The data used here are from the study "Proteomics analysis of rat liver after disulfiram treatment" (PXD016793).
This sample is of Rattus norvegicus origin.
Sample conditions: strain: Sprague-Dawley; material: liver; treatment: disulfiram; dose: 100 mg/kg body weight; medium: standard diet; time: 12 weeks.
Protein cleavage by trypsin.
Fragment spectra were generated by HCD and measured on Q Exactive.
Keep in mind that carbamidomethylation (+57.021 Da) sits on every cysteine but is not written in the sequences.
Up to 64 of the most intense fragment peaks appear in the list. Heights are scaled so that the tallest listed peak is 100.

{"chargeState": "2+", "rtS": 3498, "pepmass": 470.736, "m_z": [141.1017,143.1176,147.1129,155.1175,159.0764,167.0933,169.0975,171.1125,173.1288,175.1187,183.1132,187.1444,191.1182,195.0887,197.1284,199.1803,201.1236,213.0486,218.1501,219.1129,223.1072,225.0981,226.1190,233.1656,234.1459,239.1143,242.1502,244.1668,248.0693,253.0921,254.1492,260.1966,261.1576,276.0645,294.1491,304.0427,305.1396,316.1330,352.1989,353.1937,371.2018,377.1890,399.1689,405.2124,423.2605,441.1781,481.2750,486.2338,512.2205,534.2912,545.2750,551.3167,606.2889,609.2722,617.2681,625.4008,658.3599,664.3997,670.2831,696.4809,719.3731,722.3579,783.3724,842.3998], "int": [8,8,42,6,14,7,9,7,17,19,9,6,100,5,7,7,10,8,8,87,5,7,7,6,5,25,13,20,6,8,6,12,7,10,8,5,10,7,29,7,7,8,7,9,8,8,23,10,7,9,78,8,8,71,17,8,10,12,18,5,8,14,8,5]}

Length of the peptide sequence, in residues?
Number of residues: 8.

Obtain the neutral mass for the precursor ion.
939.457 Da. Working: subtract the proton mass 1.00728 from the m/z, then multiply by 2.

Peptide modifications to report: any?
Modified: yes (oxidation on M6 and oxidation on M7).

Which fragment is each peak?
y1 = 147.1129; y2 = 294.1491; y4 = 512.2205; y5 = 609.2722; y5(2+) = 305.1396; y6 = 722.3579; b2 = 219.1129; y5-CH4SO = 545.2750; y6-CH4SO = 658.3599; a2 = 191.1182; internal-PAM(ox) = 316.1330

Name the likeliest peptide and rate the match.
{"AFLPAM(ox)M(ox)K": 0.99}

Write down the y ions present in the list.
y1, y2, y4, y5 and y6.

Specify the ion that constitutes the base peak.
m/z: 191.1182 | Ion: a2 | Description: the first 2 residues (AF), charge 1+, minus CO